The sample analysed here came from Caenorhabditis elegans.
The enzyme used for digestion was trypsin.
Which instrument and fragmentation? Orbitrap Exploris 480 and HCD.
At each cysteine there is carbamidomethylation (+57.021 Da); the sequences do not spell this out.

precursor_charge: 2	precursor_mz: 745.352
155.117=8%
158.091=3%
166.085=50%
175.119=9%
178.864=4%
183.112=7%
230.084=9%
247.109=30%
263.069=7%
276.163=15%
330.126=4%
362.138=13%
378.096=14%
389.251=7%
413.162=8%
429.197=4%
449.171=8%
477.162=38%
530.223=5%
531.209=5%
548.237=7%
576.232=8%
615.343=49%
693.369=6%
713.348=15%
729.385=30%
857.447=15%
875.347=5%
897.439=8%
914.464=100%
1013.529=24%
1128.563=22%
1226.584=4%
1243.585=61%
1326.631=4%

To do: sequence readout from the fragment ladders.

The neutral mass of the precursor (m/z 745.352, 2+) is 1488.689 Da.

We read the y series from the C-terminus, starting from water plus a proton (19.018):
y1 175.119: +156.101 = R
y2 276.163: +101.044 = T
y3 389.251: +113.088 = L/I
y5 615.343: +226.092 = a gap that may be E + P (this step gives no order)
y6 729.385: +114.042 = N
y7 857.447: +128.062 = Q
y8 914.464: +57.017 = G
y9 1013.529: +99.065 = V
y10 1128.563: +115.034 = D
y11 1243.585: +115.022 = D
The whole peptide (MH+) lies 246.11 above the last y ion, matching a gap that may be M(+15.99) + V (this step gives no order)

Starting from a proton (1.007), the b series reads from the N-terminus:
b2 247.109: +246.102 = a gap that may be M(+15.99) + V (this step gives no order)
b3 362.138: +115.029 = D
b4 477.162: +115.024 = D
b5 576.232: +99.070 = V
b? 875.347: +299.115 = residues not identified by this step

Together the steps give <gap 246.102>DDVGQN<gap 226.092>LTR, with each open stretch written as its mass. L is written for L/I.

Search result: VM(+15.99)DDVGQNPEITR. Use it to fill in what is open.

Gap 246.102 -> VM(+15.99) (246.104)
Gap 226.092 -> PE (226.095)
Its calculated mass is 1488.688 Da, and the precursor gives 1488.689.

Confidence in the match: almost certain
Identified fragments: [(914.464, "y8"), (1243.585, "y11"), (615.343, "y5"), (477.162, "b4"), (247.109, "b2"), (729.385, "y6"), (1013.529, "y9"), (1128.563, "y10"), (276.163, "y2"), (713.348, "precursor-CH4SO^2+"), (857.447, "y7"), (378.096, "internal-M(+15.99)DD"), (362.138, "b3"), (175.119, "y1"), (413.162, "b4-CH4SO"), (576.232, "b5"), (449.171, "a4"), (897.439, "y8-NH3"), (263.069, "internal-M(+15.99)D"), (389.251, "y3"), (183.112, "b2-CH4SO"), (548.237, "a5"), (875.347, "b8"), (330.126, "internal-DDV"), (158.091, "y1-NH3")]